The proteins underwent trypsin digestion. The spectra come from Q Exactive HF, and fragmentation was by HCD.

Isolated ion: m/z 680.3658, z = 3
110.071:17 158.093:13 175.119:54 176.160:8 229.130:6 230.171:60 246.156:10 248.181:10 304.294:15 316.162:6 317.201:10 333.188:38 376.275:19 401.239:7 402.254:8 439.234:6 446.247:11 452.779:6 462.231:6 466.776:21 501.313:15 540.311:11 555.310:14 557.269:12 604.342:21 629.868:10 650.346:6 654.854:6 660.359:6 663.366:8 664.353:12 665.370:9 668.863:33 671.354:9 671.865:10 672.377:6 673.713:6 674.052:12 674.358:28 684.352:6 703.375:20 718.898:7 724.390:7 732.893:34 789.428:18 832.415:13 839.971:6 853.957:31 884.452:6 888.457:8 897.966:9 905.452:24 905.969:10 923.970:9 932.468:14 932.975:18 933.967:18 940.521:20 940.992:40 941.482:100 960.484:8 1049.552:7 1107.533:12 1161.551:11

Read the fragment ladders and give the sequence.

Precursor m/z = 680.3658, charge = 3+, neutral mass = 2038.076 Da.

y series, read from the C-terminus, beginning at water plus a proton (19.018):
y1 175.119: +156.101 = R
y2 246.156: +71.037 = A
y3 333.188: +87.032 = S
y4 462.231: +129.043 = E
y6 703.375: +241.144 = possibly L/I + Q (order not shown)
y7 832.415: +129.040 = E
y8 960.484: +128.069 = Q
y9 1107.533: +147.049 = F
The gap from the last y ion to the whole peptide (MH+) is 931.55, which corresponds to a stretch that the mass alone does not identify

b series | from N-terminus | start H+ (1.007):
b1 317.201: +316.194 = S with the terminal +229.16
b2 446.247: +129.046 = E

Across the two ladders, b 446.247 to the complement of y 1107.533: 486.31 = possibly E + K(+229.16) (order not shown)

Result: [+229.1629]-SE{486.31}FQE{241.144}ESAR, incomplete where a mass is shown.

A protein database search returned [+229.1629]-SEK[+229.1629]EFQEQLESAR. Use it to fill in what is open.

486.31 = K[+229.1629]E (calculated 486.300)
241.144 = QL (calculated 241.143)
Peptide mass: 2038.074 Da (calculated).

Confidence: secure, 99%
Fragment annotation: y1-NH3 158.093; y1 175.119; y2-NH3 229.130; whole tag 230.171; y2 246.156; y3-NH3 316.162; b1 317.201; y3 333.188; b3 2+ 402.254; b2 446.247; y4 462.231; b4 2+ 466.776; b5 2+ 540.311; b6 2+ 604.342; b7-NH3 2+ 660.359; b7 2+ 668.863; precursor-H2O 3+ 674.358; y6 703.375; b8 2+ 732.893; b9 2+ 789.428; y7 832.415; b10 2+ 853.957; b11-H2O 2+ 888.457; b12-H2O 2+ 923.970; b12 2+ 932.975; y8 960.484; y9 1107.533